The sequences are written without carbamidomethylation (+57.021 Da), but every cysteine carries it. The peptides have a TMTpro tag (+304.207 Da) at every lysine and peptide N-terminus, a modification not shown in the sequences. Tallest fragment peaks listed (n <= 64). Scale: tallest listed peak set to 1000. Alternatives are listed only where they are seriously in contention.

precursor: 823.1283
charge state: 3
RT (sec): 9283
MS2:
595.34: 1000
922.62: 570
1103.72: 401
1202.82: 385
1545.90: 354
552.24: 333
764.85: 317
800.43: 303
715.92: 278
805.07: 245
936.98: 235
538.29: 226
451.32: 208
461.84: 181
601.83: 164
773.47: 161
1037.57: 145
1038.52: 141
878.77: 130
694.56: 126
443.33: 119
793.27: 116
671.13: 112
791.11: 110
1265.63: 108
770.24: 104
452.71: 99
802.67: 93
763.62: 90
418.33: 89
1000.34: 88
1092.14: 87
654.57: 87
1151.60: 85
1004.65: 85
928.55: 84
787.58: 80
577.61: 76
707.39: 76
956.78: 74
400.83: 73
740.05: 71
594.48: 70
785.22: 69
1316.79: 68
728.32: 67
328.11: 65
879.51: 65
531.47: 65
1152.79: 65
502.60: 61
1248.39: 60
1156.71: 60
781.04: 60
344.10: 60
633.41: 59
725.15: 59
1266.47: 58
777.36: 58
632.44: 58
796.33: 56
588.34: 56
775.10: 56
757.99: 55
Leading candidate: LITSVADVVNNDPMVGSK 99%
PTMs: only the fixed ones
Calculated monoisotopic mass: 2466.3649 Da
Error: -0.7 ppm
Share of listed intensity explained: 66%
Bond coverage: 13 of 17
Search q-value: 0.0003
Measured neutral mass: 2466.363 Da
Residues the ladder does not order: S4-D7, P13-M14
Labelled peaks:
418.33 → b(1)
451.32 → y(1)
461.84 → y(6)^2
531.47 → b(2)
538.29 → y(2)
595.34 → y(3)
601.83 → b(9)^2
632.44 → b(3)
633.41 → y(9)^2
694.56 → y(4)
715.92 → b(11)^2
764.85 → b(12)-H2O^2
773.47 → b(12)^2
781.04 → y(12)-H2O^2
800.43 → b(5)-H2O
878.77 → b(14)-H2O^2
922.62 → y(6)
936.98 → b(15)^2
956.78 → b(16)-H2O^2
1000.34 → b(17)-H2O^2
1004.65 → b(7)
1037.57 → y(7)
1103.72 → b(8)
1151.60 → y(8)
1152.79 → y(8)+i
1202.82 → b(9)
1265.63 → y(9)
1266.47 → y(9)+i
1316.79 → b(10)
1545.90 → b(12)

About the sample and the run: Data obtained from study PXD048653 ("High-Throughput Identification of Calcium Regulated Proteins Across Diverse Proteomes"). The material is from Homo sapiens. Recorded for this sample: strain: HEK293T; material: cell lysate, soluble fraction after heating; treatment: thermal gradient 42-62 °C (PISA); fraction: 2. Digestion was done with trypsin. Mass spectrometer: Orbitrap Eclipse. Fragmentation method: CID. Fragments were measured at unit resolution, so match them within 0.5 m/z.